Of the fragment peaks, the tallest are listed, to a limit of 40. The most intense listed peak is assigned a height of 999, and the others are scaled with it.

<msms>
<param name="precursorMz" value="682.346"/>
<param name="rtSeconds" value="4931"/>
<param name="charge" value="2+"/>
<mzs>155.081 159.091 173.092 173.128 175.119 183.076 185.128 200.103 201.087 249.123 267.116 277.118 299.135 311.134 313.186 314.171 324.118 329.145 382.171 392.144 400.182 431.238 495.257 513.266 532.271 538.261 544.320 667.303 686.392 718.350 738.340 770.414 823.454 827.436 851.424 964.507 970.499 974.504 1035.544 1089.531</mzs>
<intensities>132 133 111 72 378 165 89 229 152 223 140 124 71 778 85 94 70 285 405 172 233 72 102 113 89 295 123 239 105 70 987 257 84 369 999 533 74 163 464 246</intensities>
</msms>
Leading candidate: EAQALIAEYAER, probability 99%
Mods: none; Formula: C59H94N16O21; Calculated mass: 1362.6779 Da; Matched intensity: 71%; Backbone bonds with an ion: 8 of 11; Protein's organism: Ruegeria pomeroyi; Neutral mass: 1362.677 Da; Residues the ladder does not order: E1-A2, Y9-E11
Identified fragments: 173.092 is a2 | 175.119 is y1 | 183.076 is b2-H2O | 185.128 is internal AL | 200.103 is internal AQ | 201.087 is b2 | 311.134 is b3-H2O | 313.186 is internal QAL | 314.171 is internal IAE | 329.145 is b3 | 382.171 is b4-H2O | 400.182 is b4 | 495.257 is b5-H2O | 513.266 is b5 | 538.261 is y4 | 667.303 is y5 | 738.340 is y6 | 851.424 is y7 | 964.507 is y8 | 1035.544 is y9
Probably mixed in: FEDFGPELQQR, 2+, precursor 683.32. Ions: 277.118 is b2 | 392.144 is b3 | 431.238 is y3 | 544.320 is y4 | 770.414 is y6 | 827.436 is y7 | 974.504 is y8 | 1089.531 is y9

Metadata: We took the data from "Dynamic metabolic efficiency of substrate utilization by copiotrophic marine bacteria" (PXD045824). The study's record names Alteromonas macleodii and Ruegeria pomeroyi DSS-3. Sample details: strain: DSS-3; material: cells; medium: acetate. Proteolytic enzyme: trypsin. The experiment used Orbitrap Fusion as its mass spectrometer.